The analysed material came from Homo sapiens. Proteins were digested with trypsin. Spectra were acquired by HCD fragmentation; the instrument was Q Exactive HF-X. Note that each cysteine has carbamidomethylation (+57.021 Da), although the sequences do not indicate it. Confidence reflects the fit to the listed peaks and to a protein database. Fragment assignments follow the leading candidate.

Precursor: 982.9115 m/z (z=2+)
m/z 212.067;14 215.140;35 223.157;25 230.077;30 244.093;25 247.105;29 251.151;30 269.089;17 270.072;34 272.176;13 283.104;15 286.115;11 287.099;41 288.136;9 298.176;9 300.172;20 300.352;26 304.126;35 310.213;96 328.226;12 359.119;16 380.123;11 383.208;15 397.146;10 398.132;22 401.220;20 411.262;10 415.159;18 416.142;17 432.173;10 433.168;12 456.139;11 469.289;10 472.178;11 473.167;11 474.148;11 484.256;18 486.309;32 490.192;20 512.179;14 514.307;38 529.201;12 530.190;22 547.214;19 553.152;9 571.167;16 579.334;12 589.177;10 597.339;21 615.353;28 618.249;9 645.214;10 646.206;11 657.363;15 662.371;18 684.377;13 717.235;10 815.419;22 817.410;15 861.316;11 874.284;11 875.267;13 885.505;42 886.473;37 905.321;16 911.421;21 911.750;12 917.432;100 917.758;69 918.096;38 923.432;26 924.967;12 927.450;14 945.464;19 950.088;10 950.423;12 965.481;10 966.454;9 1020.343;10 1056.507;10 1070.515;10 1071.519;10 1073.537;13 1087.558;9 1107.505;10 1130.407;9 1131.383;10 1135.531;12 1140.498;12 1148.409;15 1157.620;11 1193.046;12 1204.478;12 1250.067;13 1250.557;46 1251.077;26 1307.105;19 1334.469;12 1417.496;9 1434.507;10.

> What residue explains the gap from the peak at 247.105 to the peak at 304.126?
A gap of 57.021 fits glycine (G), residue mass 57.021.

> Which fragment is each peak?
247.105 is y2+ +NN, 304.126 is y3+ +G, 433.168 is y4+ +E, 490.192 is y5+ +G, 547.214 is y6+ +G, 1020.343 is y10+, 1148.409 is y11+ +Q, 215.140 is b2+ +LT, 328.226 is b3+ +L, 514.307 is b4+ +W, 615.353 is b5+ +T, 817.410 is b7+ +SD, 945.464 is b8+ +Q, 1073.537 is b9+ +Q, 230.077 is y2-NH3+, 286.115 is y3-H2O+, 287.099 is y3-NH3+, 415.159 is y4-H2O+, 416.142 is y4-NH3+, 472.178 is y5-H2O+, 473.167 is y5-NH3+, 529.201 is y6-H2O+, 530.190 is y6-NH3+, 645.214 is y7-NH3+, 874.284 is y9-H2O+, 875.267 is y9-NH3+, 1130.407 is y11-H2O+, 1131.383 is y11-NH3+, 1434.507 is y14-NH3+, 310.213 is b3-H2O+, 597.339 is b5-H2O+, 684.377 is b6-H2O+, 927.450 is b8-H2O+, 1056.507 is b9-NH3+, 486.309 is a4+, 244.093 is GGE internal, 359.119 is QDD internal, 383.208 is TLW-H2O internal, 401.220 is TLW internal, 432.173 is TSDQ internal, 474.148 is QDDD internal

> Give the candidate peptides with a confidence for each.
LTLWTSDQQDDDGGEGNN
Estimated confidence: firm

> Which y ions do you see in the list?
y2, y3, y4, y5, y6, y10 and y11.

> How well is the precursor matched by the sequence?
The theoretical m/z is 982.9089, which gives an error of +2.7 ppm.

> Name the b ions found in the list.
b2, b3, b4, b5, b7, b8 and b9.

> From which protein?
14-3-3 protein gamma (YWHAG, P61981), residues 230 to 247.